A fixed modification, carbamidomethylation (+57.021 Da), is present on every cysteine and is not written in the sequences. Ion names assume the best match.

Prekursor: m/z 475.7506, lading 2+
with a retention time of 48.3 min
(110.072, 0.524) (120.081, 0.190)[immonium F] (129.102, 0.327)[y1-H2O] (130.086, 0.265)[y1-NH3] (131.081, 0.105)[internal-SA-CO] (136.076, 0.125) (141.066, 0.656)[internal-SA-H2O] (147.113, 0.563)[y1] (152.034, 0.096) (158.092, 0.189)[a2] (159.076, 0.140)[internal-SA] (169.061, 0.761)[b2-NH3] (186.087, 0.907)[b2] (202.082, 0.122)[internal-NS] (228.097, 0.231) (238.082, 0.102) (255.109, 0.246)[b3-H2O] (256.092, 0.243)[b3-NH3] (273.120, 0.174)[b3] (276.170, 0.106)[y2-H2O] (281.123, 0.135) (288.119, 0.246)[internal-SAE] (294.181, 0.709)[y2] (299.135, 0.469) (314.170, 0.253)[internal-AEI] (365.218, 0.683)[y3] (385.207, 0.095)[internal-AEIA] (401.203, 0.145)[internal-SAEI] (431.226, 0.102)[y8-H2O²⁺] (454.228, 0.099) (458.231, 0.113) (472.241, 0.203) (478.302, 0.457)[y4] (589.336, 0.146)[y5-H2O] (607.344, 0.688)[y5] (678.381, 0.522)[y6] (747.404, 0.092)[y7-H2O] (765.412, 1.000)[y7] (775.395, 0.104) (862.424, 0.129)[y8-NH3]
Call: ANSAEIAFK
Certainty: 99%
Next best: nothing close
Mods: none; Elemental formula: C42H67N11O14; Calculated monoisotopic mass: 949.4869 Da; Share of listed intensity explained: 82%; Bonds covered: 7 of 8; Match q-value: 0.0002

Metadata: The sample derives from Aedes aegypti aegypti. The sample: material: eggshell from mature ovarian follicles; extract: 6 M guanidine hydrochloride extraction, gel band; time: 4 days after blood meal. The peptides result from digestion with trypsin. The measurements were made on Q Exactive Plus.